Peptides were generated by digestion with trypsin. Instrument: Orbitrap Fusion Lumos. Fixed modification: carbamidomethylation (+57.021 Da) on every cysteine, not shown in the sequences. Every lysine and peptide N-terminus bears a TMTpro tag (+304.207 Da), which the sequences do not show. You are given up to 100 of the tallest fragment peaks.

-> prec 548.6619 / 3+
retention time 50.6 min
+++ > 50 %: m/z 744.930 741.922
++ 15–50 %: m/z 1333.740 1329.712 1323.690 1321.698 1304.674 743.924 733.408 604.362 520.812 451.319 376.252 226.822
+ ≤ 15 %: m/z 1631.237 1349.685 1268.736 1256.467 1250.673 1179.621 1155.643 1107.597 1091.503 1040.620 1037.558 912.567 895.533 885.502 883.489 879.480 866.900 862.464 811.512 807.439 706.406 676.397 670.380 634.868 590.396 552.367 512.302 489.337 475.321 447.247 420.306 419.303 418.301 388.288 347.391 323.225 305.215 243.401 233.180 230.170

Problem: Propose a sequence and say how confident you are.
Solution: {"ALDQTGFKR": "99%"}

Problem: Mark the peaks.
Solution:
mz,ion
305.215,whole tag
376.252,b1
489.337,b2
512.302,y6-NH3++
520.812,y6++
590.396,y2-NH3
604.362,b3
634.868,y8++
811.512,y4
895.533,y5-NH3
912.567,y5
1037.558,b7
1040.620,y6
1155.643,y7
1268.736,y8

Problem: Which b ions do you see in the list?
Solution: b1, b2, b3 and b7.

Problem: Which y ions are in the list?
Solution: y4, y5, y6, y7 and y8.